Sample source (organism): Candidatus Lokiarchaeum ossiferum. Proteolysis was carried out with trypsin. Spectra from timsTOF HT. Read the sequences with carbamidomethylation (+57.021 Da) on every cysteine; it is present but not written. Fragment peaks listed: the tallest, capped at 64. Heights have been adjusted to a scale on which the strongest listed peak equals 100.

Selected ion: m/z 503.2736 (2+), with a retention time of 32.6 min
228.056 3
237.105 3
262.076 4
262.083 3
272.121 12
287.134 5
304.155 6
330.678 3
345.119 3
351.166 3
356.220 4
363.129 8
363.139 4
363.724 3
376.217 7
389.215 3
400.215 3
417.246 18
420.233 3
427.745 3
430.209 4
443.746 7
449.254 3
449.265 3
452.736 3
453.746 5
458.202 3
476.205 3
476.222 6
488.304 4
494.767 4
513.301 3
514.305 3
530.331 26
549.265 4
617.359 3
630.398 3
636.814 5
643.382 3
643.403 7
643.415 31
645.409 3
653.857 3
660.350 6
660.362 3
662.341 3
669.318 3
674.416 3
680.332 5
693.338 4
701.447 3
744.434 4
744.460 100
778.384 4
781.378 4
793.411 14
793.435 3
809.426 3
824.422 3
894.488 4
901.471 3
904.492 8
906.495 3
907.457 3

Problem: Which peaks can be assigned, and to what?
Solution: 417.25 is y3 +IER, 530.33 is y4 +L, 643.42 is y5 +I, 744.46 is y6 +T, 904.49 is y7 +C, 262.08 is b2 +TC, 363.13 is b3 +T, 476.22 is b4 +I, 287.13 is y2-NH3, 400.22 is y3-NH3, 513.30 is y4-NH3, 363.72 is y6-H2O++, 443.75 is y7-H2O++, 345.12 is b3-H2O, 458.20 is b4-H2O, 494.77 is p-NH3++, 356.22 is int. LIE

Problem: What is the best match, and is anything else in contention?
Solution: TCTILIER, confident

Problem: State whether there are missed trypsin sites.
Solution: No missed sites.

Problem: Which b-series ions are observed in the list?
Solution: b2, b3 and b4.